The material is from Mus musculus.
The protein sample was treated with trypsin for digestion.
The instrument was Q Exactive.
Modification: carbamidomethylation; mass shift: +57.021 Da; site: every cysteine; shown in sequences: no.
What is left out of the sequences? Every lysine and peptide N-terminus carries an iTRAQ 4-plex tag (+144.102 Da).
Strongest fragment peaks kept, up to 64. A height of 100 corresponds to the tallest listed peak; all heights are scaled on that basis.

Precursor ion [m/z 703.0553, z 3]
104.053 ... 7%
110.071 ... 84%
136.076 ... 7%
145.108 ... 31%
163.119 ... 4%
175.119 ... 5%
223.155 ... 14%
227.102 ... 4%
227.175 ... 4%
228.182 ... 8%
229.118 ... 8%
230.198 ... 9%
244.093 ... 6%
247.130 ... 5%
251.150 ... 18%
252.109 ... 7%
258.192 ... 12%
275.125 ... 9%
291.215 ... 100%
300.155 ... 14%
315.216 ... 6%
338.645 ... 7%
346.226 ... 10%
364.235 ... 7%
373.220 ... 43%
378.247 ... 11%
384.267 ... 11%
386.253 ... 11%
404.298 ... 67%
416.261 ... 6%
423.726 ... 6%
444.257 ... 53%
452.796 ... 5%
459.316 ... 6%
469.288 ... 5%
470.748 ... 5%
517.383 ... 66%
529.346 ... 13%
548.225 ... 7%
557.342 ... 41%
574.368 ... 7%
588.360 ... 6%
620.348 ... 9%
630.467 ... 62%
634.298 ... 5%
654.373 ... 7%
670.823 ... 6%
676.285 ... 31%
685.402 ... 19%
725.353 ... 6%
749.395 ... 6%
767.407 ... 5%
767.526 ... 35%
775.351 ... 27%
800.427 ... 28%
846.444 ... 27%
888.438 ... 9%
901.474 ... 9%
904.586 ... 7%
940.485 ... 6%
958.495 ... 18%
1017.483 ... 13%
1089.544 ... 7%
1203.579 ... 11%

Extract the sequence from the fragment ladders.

The 3+ precursor ion, m/z 703.0553, has neutral mass 2106.144 Da.

Starting from water plus a proton (19.018), the y series reads from the C-terminus:
y1 291.215: +272.197 = K(+144.10)
y2 404.298: +113.083 = L/I
y3 517.383: +113.085 = L/I
y4 630.467: +113.084 = L/I
y5 767.526: +137.059 = H
y6 904.586: +137.060 = H
Last y ion to whole peptide (MH+): 1202.57 = residues left unassigned

b ladder from the N-terminus, baseline proton = 1.007:
b1 258.192: +257.185 = L/I with the terminal +144.10
b2 373.220: +115.028 = D
b3 444.257: +71.037 = A
b4 557.342: +113.085 = L/I
b5 685.402: +128.060 = Q
b6 800.427: +115.025 = D
b7 901.474: +101.047 = T
b8 958.495: +57.021 = G
b9 1089.544: +131.049 = M
b10 1203.579: +114.035 = N

The match is LDALQDTGMNHHLLLK (calculated mass 2106.150 Da). These steps cannot tell L from I.

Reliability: 99%
Matched peaks: 291.215 is y1, 404.298 is y2, 517.383 is y3, 630.467 is y4, 767.526 is y5, 384.267 is y5^2+, 904.586 is y6, 452.796 is y6^2+, 654.373 is y10^2+, 258.192 is b1, 373.220 is b2, 444.257 is b3, 557.342 is b4, 685.402 is b5, 800.427 is b6, 901.474 is b7, 958.495 is b8, 1089.544 is b9, 1203.579 is b10, 670.823 is b11^2+, 767.407 is y12-17^2+, 940.485 is b8-18, 230.198 is a1, 416.261 is a3, 529.346 is a4, 223.155 is internal HL-28, 227.175 is internal LL, 244.093 is internal QD, 247.130 is internal HH-28, 251.150 is internal HL, 252.109 is internal NH, 275.125 is internal HH, 300.155 is internal DAL, 364.235 is internal HLL, 104.053 is imm(M), 110.071 is imm(H), 145.108 is intact tag